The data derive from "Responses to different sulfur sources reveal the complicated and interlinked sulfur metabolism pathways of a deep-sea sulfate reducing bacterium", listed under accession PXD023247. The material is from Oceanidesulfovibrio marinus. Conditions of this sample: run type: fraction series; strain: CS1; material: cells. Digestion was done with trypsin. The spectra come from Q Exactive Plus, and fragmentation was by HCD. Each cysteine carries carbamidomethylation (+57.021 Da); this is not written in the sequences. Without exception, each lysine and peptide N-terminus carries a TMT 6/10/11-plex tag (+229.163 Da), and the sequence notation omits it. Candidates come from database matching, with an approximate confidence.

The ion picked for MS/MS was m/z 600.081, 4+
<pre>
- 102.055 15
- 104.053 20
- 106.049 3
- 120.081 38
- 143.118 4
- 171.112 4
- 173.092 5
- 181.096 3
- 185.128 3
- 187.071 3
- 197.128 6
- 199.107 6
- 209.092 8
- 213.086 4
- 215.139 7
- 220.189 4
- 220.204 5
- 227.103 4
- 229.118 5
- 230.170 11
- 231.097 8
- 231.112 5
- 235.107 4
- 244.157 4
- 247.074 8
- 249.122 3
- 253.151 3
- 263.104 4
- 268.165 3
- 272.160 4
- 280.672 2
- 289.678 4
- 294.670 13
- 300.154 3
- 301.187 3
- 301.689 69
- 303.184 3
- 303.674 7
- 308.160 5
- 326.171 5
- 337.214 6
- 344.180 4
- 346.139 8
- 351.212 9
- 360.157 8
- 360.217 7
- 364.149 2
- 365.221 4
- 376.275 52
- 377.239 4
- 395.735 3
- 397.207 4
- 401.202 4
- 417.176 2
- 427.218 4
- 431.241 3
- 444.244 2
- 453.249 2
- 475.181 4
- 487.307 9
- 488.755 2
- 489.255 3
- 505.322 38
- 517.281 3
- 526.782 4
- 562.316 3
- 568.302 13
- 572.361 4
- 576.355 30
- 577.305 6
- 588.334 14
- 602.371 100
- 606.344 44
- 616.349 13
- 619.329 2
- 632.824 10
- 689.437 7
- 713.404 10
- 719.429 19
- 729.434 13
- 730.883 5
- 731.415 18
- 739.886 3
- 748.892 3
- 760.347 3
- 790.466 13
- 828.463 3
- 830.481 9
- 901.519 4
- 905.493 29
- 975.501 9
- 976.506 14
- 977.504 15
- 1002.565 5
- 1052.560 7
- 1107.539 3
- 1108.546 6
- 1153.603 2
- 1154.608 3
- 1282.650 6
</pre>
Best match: FQTLADFTEITAVEPEK - confident
Calculated monoisotopic mass: 2396.2881 Da; Explained intensity: 67%; Backbone bonds with an ion: 15 of 16; From protein: Large ribosomal subunit protein uL2 (rplB, A0A6P1ZCN1); Protein's organism: Oceanidesulfovibrio marinus; Measured neutral mass: 2396.295 Da; Residues whose order the peaks leave open: Q2-T3
Annotated peaks: 376.275 y1 +K, 505.322 y2 +E, 602.371 y3 +P, 301.689 y3^2+, 731.415 y4 +E, 830.481 y5 +V, 901.519 y6 +A, 1002.565 y7 +T, 377.239 b1 +F, 606.344 b3 +QT, 719.429 b4 +L, 790.466 b5 +A, 905.493 b6 +D, 1052.560 b7 +F, 1153.603 b8 +T, 1282.650 b9 +E, 487.307 y2-18, 244.157 y2-18^2+, 713.404 y4-18, 588.334 b3-18, 143.118 int(AV-28), 171.112 int(AV), 173.092 int(TA), 185.128 int(LA), 187.071 int(AD), 197.128 int(TL-18), 199.107 int(EP-28), 209.092 int(EP-18), 213.086 int(TE-18), 215.139 int(TL), 227.103 int(EP), 229.118 int(VE), 231.097 int(TE), 231.112 int(FT-18), 235.107 int(DF-28), 249.122 int(FT), 263.104 int(DF), 272.160 int(TAV), 300.154 int(LAD), 308.160 int(VEP-18), 326.171 int(VEP), 344.180 int(TEI), 346.139 int(DFT-18), 364.149 int(DFT), 397.207 int(AVEP), 401.202 int(TLAD), 102.055 immonium E, 120.081 immonium F, 230.170 cleaved tag, 1154.608 b8 13C